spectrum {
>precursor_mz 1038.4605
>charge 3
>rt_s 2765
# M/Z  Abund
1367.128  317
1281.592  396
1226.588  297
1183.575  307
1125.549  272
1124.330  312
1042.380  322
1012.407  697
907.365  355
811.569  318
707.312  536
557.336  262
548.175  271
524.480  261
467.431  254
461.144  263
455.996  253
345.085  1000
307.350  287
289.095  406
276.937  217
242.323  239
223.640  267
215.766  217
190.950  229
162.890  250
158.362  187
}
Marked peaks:
- 707.312: y(7)
- 1012.407: y(9) +SW[+31.9898]
- 1281.592: y(12) +GIV
- 1125.549: y(21)++
- 548.175: b(5)
- 907.365: y(8)-H2O
- 1367.128: y(27)-H2O++
- 345.085: b(3)-H2O
- 1042.380: b(11)-H2O
- 289.095: internal C[+57.0215]Q
- 461.144: internal C[+57.0215]QGD
Ranking:
  DSC[+57.0215]QGDSGGPVVC[+57.0215]SGKLQGIVSW[+31.9898]GSGC[+57.0215]AQK (toss-up)
Neutral mass: 3112.360 Da

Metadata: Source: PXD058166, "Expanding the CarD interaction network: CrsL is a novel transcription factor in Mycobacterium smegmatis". Sample: Mycolicibacterium smegmatis. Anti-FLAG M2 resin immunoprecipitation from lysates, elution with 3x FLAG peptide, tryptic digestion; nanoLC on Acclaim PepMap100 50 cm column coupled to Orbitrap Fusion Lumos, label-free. Sample conditions: material: cells; genotype: ApeB-FLAG; treatment: anhydrotetracycline induction; dose: 10 ng/mL anhydrotetracycline; time: exponential phase (6 h); medium: Middlebrook 7H9 with 0.2% glycerol and 0.05% Tween 80; extract: anti-FLAG immunoprecipitation eluate. Enzyme used for proteolysis: trypsin. For these measurements the instrument was Orbitrap Fusion Lumos and fragmentation was done by HCD.